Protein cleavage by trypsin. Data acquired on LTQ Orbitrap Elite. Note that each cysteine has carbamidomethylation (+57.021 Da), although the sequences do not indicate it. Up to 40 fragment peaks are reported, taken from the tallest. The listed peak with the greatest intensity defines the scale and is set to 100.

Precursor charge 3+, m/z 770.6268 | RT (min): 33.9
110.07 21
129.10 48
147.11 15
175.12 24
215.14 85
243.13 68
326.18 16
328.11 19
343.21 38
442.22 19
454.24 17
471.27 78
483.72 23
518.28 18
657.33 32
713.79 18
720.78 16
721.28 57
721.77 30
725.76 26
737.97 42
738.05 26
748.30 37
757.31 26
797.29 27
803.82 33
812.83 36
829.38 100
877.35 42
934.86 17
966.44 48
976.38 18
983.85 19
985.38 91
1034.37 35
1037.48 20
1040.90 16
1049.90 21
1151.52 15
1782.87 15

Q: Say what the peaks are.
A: 110.07 -> imm(H), 175.12 -> y(1), 215.14 -> a(2), 243.13 -> b(2), 326.18 -> y(3)-NH3, 343.21 -> y(3), 454.24 -> y(4)-NH3, 471.27 -> y(4), 483.72 -> y(9)^2, 657.33 -> y(6), 713.79 -> y(13)^2, 737.97 -> prec-H3PO4^3, 748.30 -> y(14)-H3PO4^2, 797.29 -> y(14)^2, 812.83 -> y(15)-H3PO4^2, 829.38 -> y(8), 877.35 -> y(16)-H3PO4^2, 934.86 -> y(17)-H3PO4^2, 966.44 -> y(9), 983.85 -> y(17)^2, 985.38 -> y(18)-H3PO4^2, 1034.37 -> y(18)^2, 1037.48 -> y(10), 1049.90 -> y(19)-H3PO4^2, 1151.52 -> y(11)

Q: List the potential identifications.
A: IETDEES(+79.97)CDNAHGDADQPAR, 0.99

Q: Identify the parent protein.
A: Remodeling and spacing factor 1 (Rsf1, E9PWW9), residues 1306 to 1325.

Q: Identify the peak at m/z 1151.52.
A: The peak at m/z 1151.52 is assigned to y(11), which represents the last 11 residues (NAHGDADQPAR), charge 1+.

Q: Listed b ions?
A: b2.

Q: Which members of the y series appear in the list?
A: y1, y3, y4, y6, y8, y9, y10, y11, y13, y14, y17 and y18.